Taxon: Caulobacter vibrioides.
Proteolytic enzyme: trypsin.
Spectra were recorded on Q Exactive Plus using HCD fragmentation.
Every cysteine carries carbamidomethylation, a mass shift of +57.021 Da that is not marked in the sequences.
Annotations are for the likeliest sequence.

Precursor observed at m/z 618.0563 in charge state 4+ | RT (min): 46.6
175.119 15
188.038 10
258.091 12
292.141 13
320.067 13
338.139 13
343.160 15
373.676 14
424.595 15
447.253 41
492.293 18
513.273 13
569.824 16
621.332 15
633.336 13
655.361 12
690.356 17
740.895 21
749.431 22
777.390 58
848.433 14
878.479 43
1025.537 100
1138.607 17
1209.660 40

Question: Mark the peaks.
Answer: 175.119 (y1); 258.091 (internal PC); 338.139 (b6^2+); 343.160 (internal AGDV); 492.293 (y4); 513.273 (y8^2+); 569.824 (y9^2+); 621.332 (y5); 740.895 (y13^2+); 749.431 (y6); 848.433 (y16^2+); 878.479 (y7); 1025.537 (y8); 1138.607 (y9); 1209.660 (y10)

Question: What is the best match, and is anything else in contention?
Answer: GM[Oxidation]GRPCVSGAGDVAIFEKEGLFR 99%

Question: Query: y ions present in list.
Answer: y1, y4, y5, y6, y7, y8, y9, y10, y13 and y16.

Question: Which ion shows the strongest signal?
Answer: The peak at m/z 1025.537 is y8: the last 8 residues (FEKEGLFR), charge 1+.

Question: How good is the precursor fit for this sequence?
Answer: By calculation the m/z is 618.0558, which means an error of +0.8 ppm.

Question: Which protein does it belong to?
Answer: Pyruvate, phosphate dikinase (CCNA_01538, A0A0H3C7L8), residues 482 to 504.